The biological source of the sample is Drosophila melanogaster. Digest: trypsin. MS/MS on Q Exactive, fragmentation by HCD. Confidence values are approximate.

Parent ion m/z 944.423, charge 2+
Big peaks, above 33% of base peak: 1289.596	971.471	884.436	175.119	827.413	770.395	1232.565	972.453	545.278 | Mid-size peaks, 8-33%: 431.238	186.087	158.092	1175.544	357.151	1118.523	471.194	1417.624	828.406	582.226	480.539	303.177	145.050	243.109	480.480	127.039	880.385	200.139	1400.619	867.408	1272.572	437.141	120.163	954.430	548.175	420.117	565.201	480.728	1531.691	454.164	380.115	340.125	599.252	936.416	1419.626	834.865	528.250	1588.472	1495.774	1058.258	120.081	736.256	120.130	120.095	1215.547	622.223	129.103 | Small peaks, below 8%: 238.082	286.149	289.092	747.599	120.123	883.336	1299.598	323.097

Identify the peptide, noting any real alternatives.
NAGNNQGGGFSGGPQNQQR (near certain, 99%)

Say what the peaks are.
| m/z | ion |
|---|---|
| 175.119 | y1+ |
| 303.177 | y2+ |
| 431.238 | y3+ |
| 545.278 | y4+ |
| 770.395 | y6+ |
| 827.413 | y7+ |
| 884.436 | y8+ |
| 971.471 | y9+ |
| 1118.523 | y10+ |
| 1175.544 | y11+ |
| 1232.565 | y12+ |
| 1289.596 | y13+ |
| 1531.691 | y15+ |
| 186.087 | b2+ |
| 243.109 | b3+ |
| 357.151 | b4+ |
| 471.194 | b5+ |
| 599.252 | b6+ |
| 286.149 | y2-NH3+ |
| 528.250 | y4-NH3+ |
| 867.408 | y8-NH3+ |
| 954.430 | y9-NH3+ |
| 1215.547 | y12-NH3+ |
| 1272.572 | y13-NH3+ |
| 1400.619 | y14-NH3+ |
| 340.125 | b4-NH3+ |
| 454.164 | b5-NH3+ |
| 582.226 | b6-NH3+ |
| 158.092 | a2+ |
| 120.081 | immonium F |

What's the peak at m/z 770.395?
mz=770.395; ion=y6+; description=the last 6 residues (PQNQQR), charge 1+

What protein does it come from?
Protein no-on-transient A (nonA, Q04047), residues 212 to 230.

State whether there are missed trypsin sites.
None were missed.